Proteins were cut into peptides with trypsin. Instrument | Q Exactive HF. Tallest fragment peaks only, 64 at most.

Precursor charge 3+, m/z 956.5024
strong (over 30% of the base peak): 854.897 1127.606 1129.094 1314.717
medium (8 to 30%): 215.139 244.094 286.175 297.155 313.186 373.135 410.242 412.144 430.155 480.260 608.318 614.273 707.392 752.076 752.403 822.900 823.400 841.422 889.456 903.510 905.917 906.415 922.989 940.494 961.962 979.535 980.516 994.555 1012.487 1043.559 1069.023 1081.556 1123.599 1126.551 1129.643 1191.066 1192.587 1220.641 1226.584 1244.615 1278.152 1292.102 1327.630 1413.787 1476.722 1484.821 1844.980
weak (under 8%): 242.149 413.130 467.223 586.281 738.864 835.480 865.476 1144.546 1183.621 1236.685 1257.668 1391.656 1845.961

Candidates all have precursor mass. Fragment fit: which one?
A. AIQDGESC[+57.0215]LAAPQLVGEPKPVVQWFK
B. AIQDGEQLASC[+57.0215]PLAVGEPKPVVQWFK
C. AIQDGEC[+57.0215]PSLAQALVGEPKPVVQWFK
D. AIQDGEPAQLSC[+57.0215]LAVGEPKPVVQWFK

Option D, AIQDGEPAQLSC[+57.0215]LAVGEPKPVVQWFK.

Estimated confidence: good, 90%
Annotated peaks: 297.155 internal-PAQ; 313.186 b3; 410.242 internal-PAQL; 430.155 internal-QDGE; 467.223 b5-18; 480.260 y3; 586.281 a6; 608.318 y4; 614.273 b6; 707.392 y5; 903.510 y7; 922.989 y16^2+; 979.535 y17^2+; 1043.559 y18^2+; 1127.606 y20^2+; 1183.621 y21-17^2+; 1220.641 y22^2+; 1278.152 y23^2+; 1314.717 y11; 1413.787 y12; 1484.821 y13; 1844.980 y16
Further peaks fit a co-eluting peptide: GFPGYM[+15.9949]YTDLATIYER [z=2] - 865.476 y7; 1081.556 y9; 1244.615 y10; 1391.656 y11